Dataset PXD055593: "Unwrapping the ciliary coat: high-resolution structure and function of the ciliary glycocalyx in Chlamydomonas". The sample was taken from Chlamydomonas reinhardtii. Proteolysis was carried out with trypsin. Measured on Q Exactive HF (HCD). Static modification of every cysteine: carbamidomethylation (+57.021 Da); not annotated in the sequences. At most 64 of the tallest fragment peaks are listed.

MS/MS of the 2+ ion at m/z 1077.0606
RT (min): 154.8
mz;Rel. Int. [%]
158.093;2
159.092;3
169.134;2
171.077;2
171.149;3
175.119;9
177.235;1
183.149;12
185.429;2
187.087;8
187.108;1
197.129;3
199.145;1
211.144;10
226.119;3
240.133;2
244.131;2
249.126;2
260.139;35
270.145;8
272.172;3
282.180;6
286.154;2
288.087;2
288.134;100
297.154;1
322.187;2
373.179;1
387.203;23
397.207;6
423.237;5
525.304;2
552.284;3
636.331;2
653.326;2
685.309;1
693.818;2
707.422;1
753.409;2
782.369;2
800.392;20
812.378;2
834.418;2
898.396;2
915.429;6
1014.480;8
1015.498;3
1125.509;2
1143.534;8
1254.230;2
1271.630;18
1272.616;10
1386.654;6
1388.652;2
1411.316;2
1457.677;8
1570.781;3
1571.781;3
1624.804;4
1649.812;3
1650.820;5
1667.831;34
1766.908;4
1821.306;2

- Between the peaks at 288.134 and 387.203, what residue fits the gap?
  The gap is 99.069, which matches valine (V), residue mass 99.068.

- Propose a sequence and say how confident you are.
  TWVVPLADKEVDFTETFR
Assignment confidence: firm, 99%

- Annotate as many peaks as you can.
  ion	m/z
y1-NH3	158.093
immonium W	159.092
internal-VP-CO	169.134
internal-VV-CO	171.149
y1	175.119
internal-PL-CO	183.149
internal-VP	197.129
internal-VV	199.145
internal-PL	211.144
internal-DK	244.131
internal-FT	249.126
a2	260.139
internal-PLA	282.180
internal-WV	286.154
b2	288.134
y2	322.187
b3	387.203
internal-PLAD	397.207
y3	423.237
internal-PLADK	525.304
y4	552.284
y5	653.326
y11-NH3 2+	685.309
y6	800.392
y14 2+	834.418
y7-NH3	898.396
y7	915.429
y8	1014.480
y9-H2O	1125.509
y9	1143.534
y10	1271.630
y11	1386.654
y12	1457.677
y13	1570.781
y13 M+1	1571.781
y14-H2O	1649.812
y14-NH3	1650.820
y14	1667.831
y15	1766.908